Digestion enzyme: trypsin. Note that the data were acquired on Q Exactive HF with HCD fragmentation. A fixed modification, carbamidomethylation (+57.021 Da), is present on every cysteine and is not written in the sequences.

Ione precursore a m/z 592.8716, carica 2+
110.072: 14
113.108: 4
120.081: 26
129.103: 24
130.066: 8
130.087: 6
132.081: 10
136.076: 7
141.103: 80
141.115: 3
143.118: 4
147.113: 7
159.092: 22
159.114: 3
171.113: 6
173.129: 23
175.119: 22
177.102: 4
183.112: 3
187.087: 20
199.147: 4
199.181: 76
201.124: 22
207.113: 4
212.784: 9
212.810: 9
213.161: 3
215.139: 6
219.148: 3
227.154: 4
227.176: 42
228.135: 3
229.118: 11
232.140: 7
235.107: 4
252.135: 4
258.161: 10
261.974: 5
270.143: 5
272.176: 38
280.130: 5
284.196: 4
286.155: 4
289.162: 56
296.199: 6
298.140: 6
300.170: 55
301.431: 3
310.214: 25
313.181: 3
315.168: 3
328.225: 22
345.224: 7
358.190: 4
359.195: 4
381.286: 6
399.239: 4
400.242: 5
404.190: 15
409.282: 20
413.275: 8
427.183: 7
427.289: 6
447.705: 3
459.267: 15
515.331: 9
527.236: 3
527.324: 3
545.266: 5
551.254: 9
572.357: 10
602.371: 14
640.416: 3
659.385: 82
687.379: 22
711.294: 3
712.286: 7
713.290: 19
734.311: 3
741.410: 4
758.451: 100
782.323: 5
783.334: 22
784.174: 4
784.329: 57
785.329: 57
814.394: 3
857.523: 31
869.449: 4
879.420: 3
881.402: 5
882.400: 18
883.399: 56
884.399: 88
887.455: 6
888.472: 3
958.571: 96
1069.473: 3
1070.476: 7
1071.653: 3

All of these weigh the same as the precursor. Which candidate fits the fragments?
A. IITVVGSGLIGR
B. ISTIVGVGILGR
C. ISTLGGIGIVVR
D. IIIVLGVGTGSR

Candidate A.

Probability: 0.99
Fragment annotation:
y1 175.12
a2 199.18
b2 227.18
y2 232.14
internal GLI 284.20
b3-H2O 310.21
internal GSGL 315.17
b3 328.23
y3 345.22
b4-H2O 409.28
internal ITVV 413.28
b4 427.29
y5 515.33
y11-H2O^2+ 527.32
y7 659.39
y8 758.45
y9 857.52
y10 958.57
y11 1071.65